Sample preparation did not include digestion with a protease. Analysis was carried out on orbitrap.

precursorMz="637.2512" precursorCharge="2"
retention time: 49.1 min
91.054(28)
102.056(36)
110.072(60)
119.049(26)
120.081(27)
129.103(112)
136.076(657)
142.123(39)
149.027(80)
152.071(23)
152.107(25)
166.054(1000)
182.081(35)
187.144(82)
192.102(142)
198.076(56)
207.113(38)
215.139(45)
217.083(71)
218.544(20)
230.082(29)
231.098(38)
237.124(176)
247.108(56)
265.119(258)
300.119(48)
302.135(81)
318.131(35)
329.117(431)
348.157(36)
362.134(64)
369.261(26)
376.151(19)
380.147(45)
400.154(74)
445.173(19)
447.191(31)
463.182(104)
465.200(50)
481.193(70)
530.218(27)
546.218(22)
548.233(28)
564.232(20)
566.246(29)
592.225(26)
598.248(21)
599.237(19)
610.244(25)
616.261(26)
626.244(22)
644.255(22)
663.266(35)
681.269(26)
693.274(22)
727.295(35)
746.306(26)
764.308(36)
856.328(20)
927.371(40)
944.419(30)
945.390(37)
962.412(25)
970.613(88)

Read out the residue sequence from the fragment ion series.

A neutral mass of 1272.488 Da follows from the precursor at m/z 637.2512 with charge 2+.

y series, read from the C-terminus, beginning at water plus a proton (19.018):
y1 166.054: +147.036 = M(+15.99)
y2 329.117: +163.063 = Y
y3 400.154: +71.037 = A
Delta (MH+ - last y): 873.34 = unidentified residues

b series, N-terminal end first, starting from the mass of a proton (1.007):
b2 265.119: +264.112 = tentatively T + Y, order unknown
b3 380.147: +115.028 = D
b4 481.193: +101.046 = T
b5 644.255: +163.062 = Y
b 945.390: +301.135 = unidentified residues
Remaining mass between the last b ion and MH+ - H2O: 310.09 = tentatively M(+15.99) + Y, order unknown

b 644.255 plus y 400.154 differs from the neutral mass plus two protons by 230.09 = tentatively E + T, or M + V, order unknown

These steps get as far as [264.112]DTY[230.09]AYM[+15.9949], leaving the gaps open.

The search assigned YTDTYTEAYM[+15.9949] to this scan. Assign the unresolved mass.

264.112: YT, 264.111 by calculation
230.09: TE, 230.090 by calculation
Total: 1272.486 Da calculated, 1272.488 Da from the precursor.

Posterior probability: 99%
Peak labels:
| m/z | ion |
|---|---|
| 102.06 | imm(E) |
| 136.08 | imm(Y) |
| 166.05 | y1 |
| 217.08 | int. TD |
| 231.10 | int. TE |
| 237.12 | a2 |
| 247.11 | b2-H2O |
| 265.12 | b2 |
| 300.12 | int. TDT-H2O |
| 302.14 | int. TEA |
| 318.13 | int. TDT |
| 329.12 | y2 |
| 362.13 | b3-H2O |
| 380.15 | b3 |
| 400.15 | y3 |
| 463.18 | b4-H2O |
| 465.20 | y4-CH4SO |
| 481.19 | b4 |
| 566.25 | y5-CH4SO |
| 616.26 | a5 |
| 626.24 | b5-H2O |
| 644.26 | b5 |
| 727.30 | b6-H2O |
| 856.33 | b7-H2O |
| 927.37 | b8-H2O |
| 945.39 | b8 |